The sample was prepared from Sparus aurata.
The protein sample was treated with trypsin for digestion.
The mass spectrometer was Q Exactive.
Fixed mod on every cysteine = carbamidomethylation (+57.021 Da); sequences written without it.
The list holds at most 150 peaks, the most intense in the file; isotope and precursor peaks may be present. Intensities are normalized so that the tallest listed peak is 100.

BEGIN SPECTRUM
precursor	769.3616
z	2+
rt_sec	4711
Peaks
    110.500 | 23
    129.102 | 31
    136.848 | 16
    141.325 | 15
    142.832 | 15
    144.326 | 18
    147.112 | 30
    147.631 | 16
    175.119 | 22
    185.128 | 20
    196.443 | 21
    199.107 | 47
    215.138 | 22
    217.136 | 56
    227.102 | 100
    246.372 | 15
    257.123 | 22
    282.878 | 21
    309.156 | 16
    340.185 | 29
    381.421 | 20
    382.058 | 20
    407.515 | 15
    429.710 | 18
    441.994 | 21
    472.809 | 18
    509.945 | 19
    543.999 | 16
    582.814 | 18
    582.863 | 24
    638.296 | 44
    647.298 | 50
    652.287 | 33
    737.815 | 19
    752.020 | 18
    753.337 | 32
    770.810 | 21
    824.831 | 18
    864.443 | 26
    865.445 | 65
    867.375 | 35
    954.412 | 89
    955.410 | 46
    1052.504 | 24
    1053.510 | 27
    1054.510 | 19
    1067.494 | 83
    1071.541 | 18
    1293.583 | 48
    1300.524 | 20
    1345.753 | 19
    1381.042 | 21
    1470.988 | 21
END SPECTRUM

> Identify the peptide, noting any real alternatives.
MIPELSNTSVCMR (prob. 0.99)

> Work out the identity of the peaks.
y1+ 175.119 | a2+ 217.136 | internal IPE 340.185 | y11-H2O++ 638.296 | y11++ 647.298 | y5+ 652.287 | y6+ 753.337 | y7+ 867.375 | y8+ 954.412 | y8+ isotope 955.410 | y9+ 1067.494 | y11+ 1293.583